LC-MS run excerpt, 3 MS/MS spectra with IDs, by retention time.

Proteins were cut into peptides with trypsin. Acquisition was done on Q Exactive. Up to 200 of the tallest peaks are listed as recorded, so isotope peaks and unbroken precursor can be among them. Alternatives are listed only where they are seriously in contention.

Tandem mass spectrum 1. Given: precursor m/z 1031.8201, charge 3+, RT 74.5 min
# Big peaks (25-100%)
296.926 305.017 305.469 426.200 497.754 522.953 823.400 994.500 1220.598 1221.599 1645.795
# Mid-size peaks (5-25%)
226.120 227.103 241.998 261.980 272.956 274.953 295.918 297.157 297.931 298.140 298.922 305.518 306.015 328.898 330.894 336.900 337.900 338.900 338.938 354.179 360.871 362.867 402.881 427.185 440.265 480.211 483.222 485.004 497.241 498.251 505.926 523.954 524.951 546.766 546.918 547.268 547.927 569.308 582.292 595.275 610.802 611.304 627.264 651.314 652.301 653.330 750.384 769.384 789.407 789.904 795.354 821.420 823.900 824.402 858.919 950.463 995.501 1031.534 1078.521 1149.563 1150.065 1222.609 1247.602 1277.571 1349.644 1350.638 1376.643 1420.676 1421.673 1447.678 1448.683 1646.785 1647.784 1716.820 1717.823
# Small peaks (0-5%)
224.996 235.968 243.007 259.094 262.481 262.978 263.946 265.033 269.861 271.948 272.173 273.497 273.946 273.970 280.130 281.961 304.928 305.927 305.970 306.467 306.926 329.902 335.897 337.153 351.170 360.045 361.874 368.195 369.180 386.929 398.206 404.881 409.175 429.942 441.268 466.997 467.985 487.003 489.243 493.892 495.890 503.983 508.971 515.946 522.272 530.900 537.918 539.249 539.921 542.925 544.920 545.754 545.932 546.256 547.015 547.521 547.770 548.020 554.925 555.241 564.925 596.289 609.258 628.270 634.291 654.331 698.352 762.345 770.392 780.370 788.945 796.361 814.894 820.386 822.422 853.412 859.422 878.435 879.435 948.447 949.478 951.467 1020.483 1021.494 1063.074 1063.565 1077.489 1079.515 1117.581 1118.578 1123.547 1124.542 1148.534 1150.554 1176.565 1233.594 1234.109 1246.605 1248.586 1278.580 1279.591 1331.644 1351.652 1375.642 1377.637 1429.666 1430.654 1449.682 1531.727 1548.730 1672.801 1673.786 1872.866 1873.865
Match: EAPAEEPAPQQEVAPQAEPEPQAEEPAPR via the M+1 peak, firm
Elemental formula: C132H202N36O50 | Backbone bonds with an ion: 20 of 28 | Residues the ladder does not order: E1-P3, P7-A8, P9-Q10, P21-Q22, P26-A27, P28-R29
Fragment annotation: 272.173 -> y2, 280.130 -> b3-H2O, 297.157 -> int APQ, 298.140 -> b3, 351.170 -> b4-H2O, 354.179 -> int PQQ, 368.195 -> int APQA, 369.180 -> b4, 426.200 -> int PQAE, 427.185 -> int PAEE, 440.265 -> y4, 441.268 -> y4 isotope, 480.211 -> b5-H2O, 483.222 -> int PQQE, 489.243 -> y9-NH3++, 497.754 -> y9++, 522.272 -> int PAPQQ, 555.241 -> int PQAEE, 569.308 -> y5, 582.292 -> int PQQEV, 595.275 -> int PAEEPA, 609.258 -> b6-H2O, 610.802 -> y11++, 611.304 -> y11++ isotope, 627.264 -> b6, 628.270 -> b6 isotope, 651.314 -> int PAPQQE, 652.301 -> int PQAEPE, 653.330 -> int PQQEVA, 654.331 -> int PQQEVA isotope, 698.352 -> y6, 769.384 -> y7, 770.392 -> y7 isotope, 795.354 -> b8, 796.361 -> b8 isotope, 814.894 -> y15-NH3++, 823.400 -> y15++, 823.900 -> y15++ isotope, 824.402 -> y15++ 2nd isotope, 858.919 -> y16++, 859.422 -> y16++ isotope, 994.500 -> y9, 995.501 -> y9 isotope, 1020.483 -> b10, 1021.494 -> b10 isotope, 1123.547 -> y10, 1124.542 -> y10 isotope, 1148.534 -> b11, 1149.563 -> y21++, 1150.065 -> y21++ isotope, 1176.565 -> y22-NH3++, 1220.598 -> y11, 1221.599 -> y11 isotope, 1222.609 -> y11 2nd isotope, 1233.594 -> y23++, 1277.571 -> b12, 1278.580 -> b12 isotope, 1279.591 -> b12 2nd isotope, 1331.644 -> y12-H2O, 1349.644 -> y12, 1350.638 -> y12 isotope, 1351.652 -> y12 2nd isotope, 1376.643 -> b13, 1377.637 -> b13 isotope, 1420.676 -> y13, 1421.673 -> y13 isotope, 1429.666 -> b14-H2O, 1430.654 -> b14-NH3, 1447.678 -> b14, 1448.683 -> b14 isotope, 1449.682 -> b14 2nd isotope, 1531.727 -> y14-NH3, 1548.730 -> y14, 1645.795 -> y15, 1646.785 -> y15 isotope, 1647.784 -> y15 2nd isotope, 1672.801 -> b16, 1716.820 -> y16, 1717.823 -> y16 isotope, 1872.866 -> b18, 1873.865 -> b18 isotope

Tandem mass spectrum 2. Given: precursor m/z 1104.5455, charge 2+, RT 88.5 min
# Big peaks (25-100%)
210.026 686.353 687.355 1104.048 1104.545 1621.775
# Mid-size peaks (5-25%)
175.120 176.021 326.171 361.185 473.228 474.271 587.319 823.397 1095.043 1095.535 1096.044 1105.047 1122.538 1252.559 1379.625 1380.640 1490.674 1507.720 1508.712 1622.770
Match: ETLEILQQENANHPDLADR via the M+2 peak, good
Elemental formula: C92H148N28O35 | Backbone bonds with an ion: 8 of 18 | Residues the ladder does not order: E1-E4, Q8-E9, N10-H13, P14-D15, A17-D18
Fragment annotation: 175.120 -> y1, 326.171 -> b3-H2O, 361.185 -> y3, 473.228 -> b4, 474.271 -> y4, 686.353 -> y6, 687.355 -> y6 isotope, 1095.043 -> parent-NH3++, 1095.535 -> parent-NH3++ isotope, 1096.044 -> parent-NH3++ 2nd isotope, 1122.538 -> y10, 1379.625 -> y12, 1380.640 -> y12 isotope, 1490.674 -> y13-NH3, 1507.720 -> y13, 1508.712 -> y13 isotope

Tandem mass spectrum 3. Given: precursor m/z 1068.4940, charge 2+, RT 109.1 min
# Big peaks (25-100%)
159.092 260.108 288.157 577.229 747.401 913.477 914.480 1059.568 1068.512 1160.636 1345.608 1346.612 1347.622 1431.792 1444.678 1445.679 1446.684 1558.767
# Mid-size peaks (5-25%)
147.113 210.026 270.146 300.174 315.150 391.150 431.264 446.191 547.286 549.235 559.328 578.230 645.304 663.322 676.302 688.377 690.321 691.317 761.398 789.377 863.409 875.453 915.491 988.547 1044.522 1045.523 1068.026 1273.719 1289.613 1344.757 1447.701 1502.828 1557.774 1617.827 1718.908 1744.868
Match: MAGMWIVGEDMPQEQNAVK via the M+2 peak, firm
Elemental formula: C91H144N24O29S3 | Backbone bonds with an ion: 11 of 18 | Residues the ladder does not order: M1-G3, G8-D10, P12-Q13, N16-V18
Fragment annotation: 147.113 -> y1, 159.092 -> imm(W), 260.108 -> b3, 391.150 -> b4, 431.264 -> y4, 446.191 -> int AGMW, 549.235 -> a5, 559.328 -> y5, 577.229 -> b5, 578.230 -> b5 isotope, 688.377 -> y6, 690.321 -> b6, 789.377 -> b7, 863.409 -> y15-H2O++, 913.477 -> y8, 914.480 -> y8 isotope, 915.491 -> y8 2nd isotope, 1044.522 -> y9, 1045.523 -> y9 isotope, 1345.608 -> y12, 1346.612 -> y12 isotope, 1347.622 -> y12 2nd isotope, 1444.678 -> y13, 1445.679 -> y13 isotope, 1446.684 -> y13 2nd isotope, 1557.774 -> y14, 1558.767 -> y14 isotope